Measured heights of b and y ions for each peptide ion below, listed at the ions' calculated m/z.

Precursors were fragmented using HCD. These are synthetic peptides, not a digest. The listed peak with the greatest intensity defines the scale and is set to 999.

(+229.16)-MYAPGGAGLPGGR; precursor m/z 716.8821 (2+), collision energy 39
175.119 250 y1
232.140 30 y2
289.162 30 y3
361.211 999 b1
386.215 450 y4
419.730 30 y10++
499.299 40 y5
524.274 809 b2
556.320 60 y6
595.311 609 b3
627.357 30 y7
684.379 50 y8
692.364 10 b4
741.400 80 y9
749.385 30 b5
806.407 80 b6
838.453 579 y10
877.444 60 b7
909.490 200 y11
934.465 210 b8
1047.549 100 b9
1072.553 250 y12

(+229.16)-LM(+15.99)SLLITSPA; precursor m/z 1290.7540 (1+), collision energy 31
187.108 41 y2
274.140 21 y3
343.254 196 b1
490.290 124 b2
577.322 196 b3
601.356 10 y6
690.406 577 b4
803.490 999 b5
916.574 741 b6
1017.622 391 b7
1104.654 196 b8

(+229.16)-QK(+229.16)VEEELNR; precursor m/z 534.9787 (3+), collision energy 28
175.119 539 y1
358.247 210 b2++
402.246 370 y3
407.781 180 b3++
472.302 440 b4++
531.289 210 y4
536.824 559 b5++
601.345 999 b6++
623.354 170 y8++
657.887 280 b7++
660.331 140 y5
714.909 450 b8++
888.442 60 y7

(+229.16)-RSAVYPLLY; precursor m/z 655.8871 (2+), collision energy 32
182.081 80 y1
295.165 140 y2
322.208 20 b4++
386.271 10 b1
403.740 220 b5++
452.266 729 b6++
505.302 90 y4
508.808 999 b7++
544.340 20 b3
565.350 529 b8++
643.409 100 b4
668.365 20 y5
806.472 350 b5
903.525 20 b6
1016.609 430 b7
1129.693 50 b8

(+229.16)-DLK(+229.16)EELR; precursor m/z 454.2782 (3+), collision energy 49
175.119 999 y1
288.203 649 y2
345.197 799 b1
408.273 280 b3++
417.246 140 y3
458.281 280 b2
472.794 160 b4++
508.819 50 y6++
537.316 50 b5++
546.288 80 y4

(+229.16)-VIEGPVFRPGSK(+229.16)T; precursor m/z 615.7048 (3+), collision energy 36
329.239 697 b1
359.718 209 y5++
437.769 35 y6++
442.323 325 b2
477.323 46 y2
511.303 46 y7++
564.355 430 y3
571.365 534 b3
609.364 81 y9++
621.377 151 y4
628.387 616 b4
637.875 662 y10++
702.396 174 y11++
718.430 999 y5
725.440 35 b5
758.938 325 y12++
824.508 290 b6
971.576 70 b7
1217.720 23 y9
1274.742 23 y10